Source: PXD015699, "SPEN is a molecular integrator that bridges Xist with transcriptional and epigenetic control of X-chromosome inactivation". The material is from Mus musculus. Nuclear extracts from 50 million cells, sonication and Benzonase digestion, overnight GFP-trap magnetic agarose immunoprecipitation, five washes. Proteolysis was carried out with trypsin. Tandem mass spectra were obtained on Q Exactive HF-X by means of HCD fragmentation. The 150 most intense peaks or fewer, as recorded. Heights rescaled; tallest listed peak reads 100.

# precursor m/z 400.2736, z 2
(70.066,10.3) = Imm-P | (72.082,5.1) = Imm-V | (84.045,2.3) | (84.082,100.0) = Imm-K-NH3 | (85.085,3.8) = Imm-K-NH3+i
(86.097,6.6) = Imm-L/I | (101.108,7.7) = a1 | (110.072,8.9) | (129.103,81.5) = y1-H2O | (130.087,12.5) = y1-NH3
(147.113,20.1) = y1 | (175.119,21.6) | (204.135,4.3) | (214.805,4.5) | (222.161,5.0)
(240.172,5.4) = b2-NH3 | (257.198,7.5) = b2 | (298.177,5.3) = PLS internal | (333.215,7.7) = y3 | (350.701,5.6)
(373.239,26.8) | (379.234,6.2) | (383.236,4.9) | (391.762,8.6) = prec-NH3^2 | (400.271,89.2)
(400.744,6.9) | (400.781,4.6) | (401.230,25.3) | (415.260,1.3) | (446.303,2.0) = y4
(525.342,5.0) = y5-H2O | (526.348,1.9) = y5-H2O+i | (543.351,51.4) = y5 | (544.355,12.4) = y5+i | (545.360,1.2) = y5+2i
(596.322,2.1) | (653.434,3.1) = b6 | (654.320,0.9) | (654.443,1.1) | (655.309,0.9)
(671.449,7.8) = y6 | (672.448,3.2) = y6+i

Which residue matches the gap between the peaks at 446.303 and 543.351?
The gap comes to 97.048. The residue that fits is proline (P), residue mass 97.053.

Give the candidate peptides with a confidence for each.
KKPLSVK, probability 0.99

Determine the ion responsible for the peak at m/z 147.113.
m/z 147.113 is assigned as y1, that is, the last residue (K), charge 1+.

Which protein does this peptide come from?
BCLAF1 and THRAP3 family member 3 (Bclaf3, A2AG58), residues 423 to 429.

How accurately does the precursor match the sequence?
Theoretical m/z = 400.2736, thus error = -0.1 ppm.

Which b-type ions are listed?
b2 and b6.